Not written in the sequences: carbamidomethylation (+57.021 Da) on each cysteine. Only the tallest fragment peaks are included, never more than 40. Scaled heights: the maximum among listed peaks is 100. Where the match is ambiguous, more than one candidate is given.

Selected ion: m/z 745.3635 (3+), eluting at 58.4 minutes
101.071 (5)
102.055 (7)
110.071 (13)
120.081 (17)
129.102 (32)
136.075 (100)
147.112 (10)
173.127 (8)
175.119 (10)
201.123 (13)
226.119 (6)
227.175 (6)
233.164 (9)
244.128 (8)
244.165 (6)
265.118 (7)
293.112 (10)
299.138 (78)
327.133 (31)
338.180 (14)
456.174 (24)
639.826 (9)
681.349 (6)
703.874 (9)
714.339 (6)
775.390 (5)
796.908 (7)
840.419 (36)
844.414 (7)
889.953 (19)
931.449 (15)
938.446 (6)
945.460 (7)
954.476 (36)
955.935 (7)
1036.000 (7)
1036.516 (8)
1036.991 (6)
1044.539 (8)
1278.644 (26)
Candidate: YYEVSADKPHLSYLTEYR
Estimated confidence: confident, 99%
Competing matches: none found
Molecular formula: C103H148N24O32 | Mass error: -0.2 ppm | Explained intensity: 80% | Protein's organism: Homo sapiens | Neutral mass: 2233.069 Da | Residues the ladder does not order: A6-D7, P9-H10, L14-E16
Fragment assignments:
101.071 (5) [unknown]
102.055 (7) [immonium E]
110.071 (13) [immonium H]
120.081 (17) [unknown]
129.102 (32) [unknown]
136.075 (100) [immonium Y]
147.112 (10) [unknown]
173.127 (8) [internal LS-CO]
175.119 (10) [y1]
201.123 (13) [internal LS]
226.119 (6) [unknown]
227.175 (6) [unknown]
233.164 (9) [unknown]
244.128 (8) [internal DK]
244.165 (6) [unknown]
265.118 (7) [internal YE-CO]
293.112 (10) [internal YE]
299.138 (78) [a2]
327.133 (31) [b2]
338.180 (14) [y2]
456.174 (24) [b3]
639.826 (9) [y10++]
681.349 (6) [y5]
703.874 (9) [y11++]
714.339 (6) [unknown]
775.390 (5) [unknown]
796.908 (7) [y13++]
840.419 (36) [y14++]
844.414 (7) [y6]
889.953 (19) [y15++]
931.449 (15) [y7]
938.446 (6) [unknown]
945.460 (7) [y16-H2O++]
954.476 (36) [y16++]
955.935 (7) [unknown]
1036.000 (7) [y17++]
1036.516 (8) [unknown]
1036.991 (6) [unknown]
1044.539 (8) [y8]
1278.644 (26) [y10]

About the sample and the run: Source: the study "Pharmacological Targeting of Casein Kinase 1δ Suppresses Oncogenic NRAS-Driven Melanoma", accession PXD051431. Organism of origin: Homo sapiens. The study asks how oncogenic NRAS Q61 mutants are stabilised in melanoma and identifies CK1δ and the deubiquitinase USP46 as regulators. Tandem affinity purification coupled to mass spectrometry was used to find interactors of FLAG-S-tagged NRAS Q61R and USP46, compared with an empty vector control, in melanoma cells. Experimental condition: material: cells; treatment: bait: FLAG-S-USP46; extract: tandem affinity purification (anti-FLAG then S-protein). Digested with trypsin. Precursors were fragmented using HCD; instrument: Q Exactive.